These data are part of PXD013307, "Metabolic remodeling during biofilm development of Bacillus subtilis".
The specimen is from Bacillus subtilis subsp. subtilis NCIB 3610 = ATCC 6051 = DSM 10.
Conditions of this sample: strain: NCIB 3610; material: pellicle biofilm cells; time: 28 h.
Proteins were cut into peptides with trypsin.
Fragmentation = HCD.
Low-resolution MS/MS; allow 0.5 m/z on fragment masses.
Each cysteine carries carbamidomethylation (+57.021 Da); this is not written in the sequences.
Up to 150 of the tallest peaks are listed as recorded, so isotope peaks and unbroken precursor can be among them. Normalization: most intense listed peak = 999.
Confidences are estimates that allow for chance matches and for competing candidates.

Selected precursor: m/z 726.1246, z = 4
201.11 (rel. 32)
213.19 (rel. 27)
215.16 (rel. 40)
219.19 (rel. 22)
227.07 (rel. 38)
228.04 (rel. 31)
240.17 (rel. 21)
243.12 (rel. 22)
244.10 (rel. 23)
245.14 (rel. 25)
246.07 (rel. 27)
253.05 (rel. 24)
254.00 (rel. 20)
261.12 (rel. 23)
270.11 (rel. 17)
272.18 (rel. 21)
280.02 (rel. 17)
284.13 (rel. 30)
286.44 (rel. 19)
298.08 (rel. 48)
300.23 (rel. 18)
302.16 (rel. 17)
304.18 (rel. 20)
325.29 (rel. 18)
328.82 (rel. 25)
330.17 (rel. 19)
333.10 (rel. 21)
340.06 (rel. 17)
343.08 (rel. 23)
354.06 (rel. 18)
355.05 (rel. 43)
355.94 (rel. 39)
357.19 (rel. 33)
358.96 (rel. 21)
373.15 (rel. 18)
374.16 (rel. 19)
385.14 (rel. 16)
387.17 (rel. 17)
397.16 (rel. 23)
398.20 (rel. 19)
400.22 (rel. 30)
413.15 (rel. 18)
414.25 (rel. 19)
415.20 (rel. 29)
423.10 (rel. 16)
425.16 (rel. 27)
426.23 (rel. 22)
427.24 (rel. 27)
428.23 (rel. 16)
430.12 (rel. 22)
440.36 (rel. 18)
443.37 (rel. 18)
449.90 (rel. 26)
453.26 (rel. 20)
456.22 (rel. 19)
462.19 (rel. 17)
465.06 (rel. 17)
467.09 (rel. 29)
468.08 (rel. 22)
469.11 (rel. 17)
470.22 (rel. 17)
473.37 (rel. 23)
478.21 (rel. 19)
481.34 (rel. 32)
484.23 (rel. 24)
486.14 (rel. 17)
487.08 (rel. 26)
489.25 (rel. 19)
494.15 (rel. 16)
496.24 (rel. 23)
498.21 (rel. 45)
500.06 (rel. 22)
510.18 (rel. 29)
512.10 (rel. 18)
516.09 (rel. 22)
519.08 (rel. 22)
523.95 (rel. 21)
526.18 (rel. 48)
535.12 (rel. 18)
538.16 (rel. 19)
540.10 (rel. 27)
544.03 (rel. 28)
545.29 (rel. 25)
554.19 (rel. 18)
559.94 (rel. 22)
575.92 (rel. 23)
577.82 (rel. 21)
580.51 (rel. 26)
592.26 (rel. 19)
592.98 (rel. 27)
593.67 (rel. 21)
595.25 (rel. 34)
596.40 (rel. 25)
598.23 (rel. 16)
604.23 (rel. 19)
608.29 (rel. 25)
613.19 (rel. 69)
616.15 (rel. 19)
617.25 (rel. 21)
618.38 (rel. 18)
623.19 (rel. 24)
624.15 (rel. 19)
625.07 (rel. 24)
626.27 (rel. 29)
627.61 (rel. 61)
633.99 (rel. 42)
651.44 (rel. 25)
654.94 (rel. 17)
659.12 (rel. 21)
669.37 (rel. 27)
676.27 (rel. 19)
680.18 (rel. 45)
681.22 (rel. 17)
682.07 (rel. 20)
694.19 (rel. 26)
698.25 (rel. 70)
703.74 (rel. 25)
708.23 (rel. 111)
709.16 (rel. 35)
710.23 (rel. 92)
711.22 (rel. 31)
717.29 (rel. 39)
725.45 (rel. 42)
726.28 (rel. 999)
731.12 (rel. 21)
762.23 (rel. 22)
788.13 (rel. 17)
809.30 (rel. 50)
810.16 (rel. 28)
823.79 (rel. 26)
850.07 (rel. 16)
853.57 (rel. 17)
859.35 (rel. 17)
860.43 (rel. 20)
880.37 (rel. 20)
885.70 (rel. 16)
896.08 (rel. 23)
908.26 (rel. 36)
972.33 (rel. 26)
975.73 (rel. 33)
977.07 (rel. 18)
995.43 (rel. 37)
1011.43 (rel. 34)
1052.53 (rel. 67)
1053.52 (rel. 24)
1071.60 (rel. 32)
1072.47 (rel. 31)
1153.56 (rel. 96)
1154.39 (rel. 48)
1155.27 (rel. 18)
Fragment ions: 304.18 [y2 +ER], 613.19 [y5 +GHD], 710.23 [y6 +P], 880.37 [y8 +AV], 1011.43 [y9 +M], 859.35 [y17²⁺], 510.18 [b4], 623.19 [b5 +I], 972.33 [b8 +ADY], 1071.60 [b9 +V], 711.22 [y6 iso1]
Likeliest peptide: LPIWIADYVLASYGTGAVMAVPGHDER
Match probability: 99%
Modifications: none
Calculated monoisotopic mass: 2900.4531 Da
Mass error: +5.6 ppm
Explained intensity: 8%
Bond coverage: 10 of 26
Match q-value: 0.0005
Protein: Leucine--tRNA ligase (leuS, P36430)
Location: 318-344
Species: Bacillus subtilis
Order taken from the database: L1-W4, A6-Y8, A11-V18, A20-V21, G23-D25, E26-R27